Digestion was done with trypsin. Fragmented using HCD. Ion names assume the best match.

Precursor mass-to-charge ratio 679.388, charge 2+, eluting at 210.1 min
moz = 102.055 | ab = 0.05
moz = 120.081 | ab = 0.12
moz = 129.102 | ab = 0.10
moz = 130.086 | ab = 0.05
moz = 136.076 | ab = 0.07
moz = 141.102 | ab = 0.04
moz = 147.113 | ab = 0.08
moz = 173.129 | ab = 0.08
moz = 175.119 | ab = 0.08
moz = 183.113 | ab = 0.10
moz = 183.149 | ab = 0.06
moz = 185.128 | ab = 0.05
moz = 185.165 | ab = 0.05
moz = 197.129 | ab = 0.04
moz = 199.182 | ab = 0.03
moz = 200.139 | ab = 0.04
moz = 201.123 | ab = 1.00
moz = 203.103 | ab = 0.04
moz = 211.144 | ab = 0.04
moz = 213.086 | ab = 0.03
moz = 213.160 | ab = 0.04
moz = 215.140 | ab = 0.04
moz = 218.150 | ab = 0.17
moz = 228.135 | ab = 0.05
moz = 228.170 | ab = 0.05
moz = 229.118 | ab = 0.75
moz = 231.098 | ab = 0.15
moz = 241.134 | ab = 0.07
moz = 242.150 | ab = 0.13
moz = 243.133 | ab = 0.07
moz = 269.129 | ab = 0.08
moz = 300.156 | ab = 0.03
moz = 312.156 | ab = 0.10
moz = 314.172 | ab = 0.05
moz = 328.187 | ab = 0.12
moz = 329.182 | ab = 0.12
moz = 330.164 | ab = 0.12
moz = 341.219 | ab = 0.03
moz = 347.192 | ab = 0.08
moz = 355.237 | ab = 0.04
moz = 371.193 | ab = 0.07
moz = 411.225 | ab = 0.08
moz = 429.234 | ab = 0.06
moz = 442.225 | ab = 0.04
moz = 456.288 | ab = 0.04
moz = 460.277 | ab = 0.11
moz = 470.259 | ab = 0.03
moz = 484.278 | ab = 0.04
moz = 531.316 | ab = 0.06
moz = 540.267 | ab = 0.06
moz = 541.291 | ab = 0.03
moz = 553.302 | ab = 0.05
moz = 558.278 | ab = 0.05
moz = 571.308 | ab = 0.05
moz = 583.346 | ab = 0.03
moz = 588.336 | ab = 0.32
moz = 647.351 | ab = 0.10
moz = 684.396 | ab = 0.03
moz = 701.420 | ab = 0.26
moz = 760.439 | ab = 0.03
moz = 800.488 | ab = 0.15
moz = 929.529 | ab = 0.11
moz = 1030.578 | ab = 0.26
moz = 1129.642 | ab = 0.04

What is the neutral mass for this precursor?
1356.761 Da, which is the difference m/z − 1.00728 multiplied by 2.

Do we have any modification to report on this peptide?
Reportable modification: yes; deamidation on N1.

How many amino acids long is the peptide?
Residues: 13.

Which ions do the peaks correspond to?
mz,ion
102.055,immonium E
129.102,y1-H2O+
130.086,y1-NH3+
147.113,y1+
185.128,int(AL)
185.165,int(LV-CO)
200.139,y2-H2O+
201.123,a2+
203.103,int(TE-CO)
213.086,int(TE-H2O)
213.160,int(LV)
215.140,int(LE-CO)
218.150,y2+
229.118,b2+
231.098,int(TE)
242.150,int(LGA)
243.133,int(LE)
314.172,int(ALE)
328.187,b3+
329.182,y3-H2O+
330.164,y3-NH3+
341.219,int(VLGA)
347.192,y3+
355.237,int(LGAL)
371.193,int(GALE)
411.225,b4-H2O+
429.234,b4+
460.277,y4+
531.316,y5+
540.267,b5-H2O+
558.278,b5+
571.308,y6-NH3+
588.336,y6+
684.396,y7-NH3+
701.420,y7+
800.488,y8+
929.529,y9+
1030.578,y10+
1129.642,y11+

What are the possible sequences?
N[+0.9840]LVTEVLGALEAK, 0.99

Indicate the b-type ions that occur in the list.
b2, b3, b4 and b5.

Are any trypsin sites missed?
The peptide contains none.

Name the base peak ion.
m/z 201.123 = a2+; the first 2 residues (NL), charge 1+, minus CO.

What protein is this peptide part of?
Receptor expression-enhancing protein 6 (REEP6, Q96HR9), residues 16 to 28.